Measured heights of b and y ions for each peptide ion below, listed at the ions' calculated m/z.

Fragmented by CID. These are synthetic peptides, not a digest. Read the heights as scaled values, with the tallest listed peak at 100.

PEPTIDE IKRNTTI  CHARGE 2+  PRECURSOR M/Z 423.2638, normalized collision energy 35
132.102 3 y1
233.150 7 y2
242.186 3 b2
307.193 3 b5++
357.716 69 b6++
366.722 100 y6++
398.287 4 b3
512.330 4 b4
604.341 28 y5
613.378 9 b5
714.426 11 b6
732.436 13 y6

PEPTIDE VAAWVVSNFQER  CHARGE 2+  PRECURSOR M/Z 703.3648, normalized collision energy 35
242.150 2 b3
304.162 8 y2
390.685 2 y6++
428.229 30 b4
432.220 14 y3
440.220 4 y7++
489.754 2 y8++
527.298 50 b5
579.289 22 y4
582.793 18 y9++
618.312 14 y10++
626.366 40 b6
693.331 50 y5
713.398 2 b7
780.363 92 y6
827.441 10 b8
879.432 100 y7
974.509 8 b9
978.500 54 y8
1102.568 10 b10
1164.580 6 y9
1231.611 8 b11
1235.617 2 y10

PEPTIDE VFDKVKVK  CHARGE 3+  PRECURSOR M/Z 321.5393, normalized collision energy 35
237.176 1 y4++
246.181 1 y2
247.144 9 b2
301.223 11 y5++
358.737 48 y6++
359.218 12 b6++
362.171 3 b3
374.276 2 y3
432.271 100 y7++
473.345 3 y4

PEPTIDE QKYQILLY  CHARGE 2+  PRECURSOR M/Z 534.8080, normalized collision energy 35
182.081 31 y1
295.165 23 y2
331.187 1 b5++
387.729 18 b6++
408.249 19 y3
444.271 100 b7++
521.333 1 y4
661.367 16 b5
774.451 49 b6
812.455 1 y6
887.535 70 b7

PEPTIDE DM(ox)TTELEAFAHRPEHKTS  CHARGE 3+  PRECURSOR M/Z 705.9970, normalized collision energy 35
263.070 6 b2
335.193 2 y3
364.117 3 b3
427.728 2 y7++
472.251 3 y4
496.257 3 y8++
531.776 5 y9++
594.208 3 b5
601.294 4 y5
605.310 6 y10++
631.772 11 b11++
640.828 10 y11++
698.347 4 y6
761.892 25 y13++
822.870 5 b14++
826.413 29 y14++
836.334 2 b7
854.448 3 y7
876.937 47 y15++
891.399 3 b15++
907.371 2 b8
927.461 100 y16++
955.447 11 b16++
991.507 2 y8
1005.971 2 b17++
1209.612 1 y10

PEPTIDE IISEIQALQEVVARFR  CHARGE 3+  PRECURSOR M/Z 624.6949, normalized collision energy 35
227.175 3 b2
549.326 1 y4
594.846 2 y10++
658.875 6 y11++
715.417 5 y12++
779.939 3 y13++
823.455 100 y14++
879.997 4 y15++

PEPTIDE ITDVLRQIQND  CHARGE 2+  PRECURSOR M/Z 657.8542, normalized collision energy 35
215.139 4 b2
248.088 19 y2
330.166 9 b3
349.713 3 b6++
376.146 25 y3
387.199 1 y6++
413.743 2 b7++
429.234 11 b4
443.741 5 y7++
470.285 6 b8++
489.230 8 y4
493.275 4 y8++
534.314 20 b9++
542.318 23 b5
550.788 9 y9++
591.336 47 b10++
601.312 12 y10++
617.289 14 y5
698.420 19 b6
773.390 25 y6
826.478 24 b7
886.474 16 y7
939.562 100 b8
985.543 4 y8
1067.621 76 b9
1100.569 12 y9
1201.617 2 y10

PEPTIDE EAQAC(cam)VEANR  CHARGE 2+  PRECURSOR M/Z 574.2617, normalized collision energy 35
175.119 4 y1
289.162 18 y2
329.146 7 b3
360.199 46 y3
374.674 2 y6++
400.183 10 b4
474.222 39 y8++
489.242 100 y4
509.740 3 y9++
560.213 7 b5
588.310 58 y5
659.282 11 b6
748.341 66 y6
788.324 9 b7
819.378 55 y7
859.361 5 b8
947.436 5 y8
973.404 3 b9

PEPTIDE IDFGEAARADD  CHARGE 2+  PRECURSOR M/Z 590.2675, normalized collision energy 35
229.118 20 b2
249.072 3 y2
274.127 9 y5++
320.109 4 y3
374.167 3 y7++
376.187 22 b3
402.678 20 y8++
430.717 8 b8++
433.208 5 b4
466.235 2 b9++
476.210 100 y4
523.749 16 b10++
533.725 10 y10++
547.247 60 y5
562.251 28 b5
618.284 47 y6
633.288 12 b6
704.325 15 b7
747.327 20 y7
804.348 50 y8
860.426 15 b8
931.463 2 b9
951.417 51 y9
1066.444 9 y10

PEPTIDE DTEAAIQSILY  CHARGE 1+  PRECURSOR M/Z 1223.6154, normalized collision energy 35
417.162 1 b4
488.199 6 b5
495.281 2 y4
601.283 15 b6
623.340 10 y5
729.341 9 b7
736.424 3 y6
816.373 13 b8
878.498 3 y8
929.457 67 b9
1007.541 5 y9
1042.542 100 b10

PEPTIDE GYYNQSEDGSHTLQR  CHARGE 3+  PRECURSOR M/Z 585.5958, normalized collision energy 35
221.092 5 b2
384.155 4 b3
399.714 6 y7++
457.228 5 y8++
498.198 2 b4
521.749 5 y9++
565.265 25 y10++
626.257 3 b5
629.295 12 y11++
670.263 1 b12++
686.316 59 y12++
713.289 1 b6
767.848 100 y13++

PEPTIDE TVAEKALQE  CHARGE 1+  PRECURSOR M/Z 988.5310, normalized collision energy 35
401.203 8 b4
529.298 17 b5
588.335 14 y5
600.335 38 b6
713.419 76 b7
717.378 17 y6
788.415 31 y7
841.478 100 b8

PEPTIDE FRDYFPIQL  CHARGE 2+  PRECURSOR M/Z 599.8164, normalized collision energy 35
260.160 10 y2
413.698 6 b6++
470.297 40 y4
526.282 2 y8++
534.269 100 b8++
582.267 5 b4
617.366 2 y5
729.336 40 b5
826.388 1 b6
939.472 29 b7
1067.531 3 b8

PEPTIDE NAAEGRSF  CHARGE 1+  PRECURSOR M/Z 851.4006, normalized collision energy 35
253.118 1 y2
257.124 2 b3
386.167 8 b4
409.219 3 y3
443.188 3 b5
466.241 100 y4
595.283 6 y5
599.290 62 b6
666.321 12 y6
686.322 23 b7
737.358 14 y7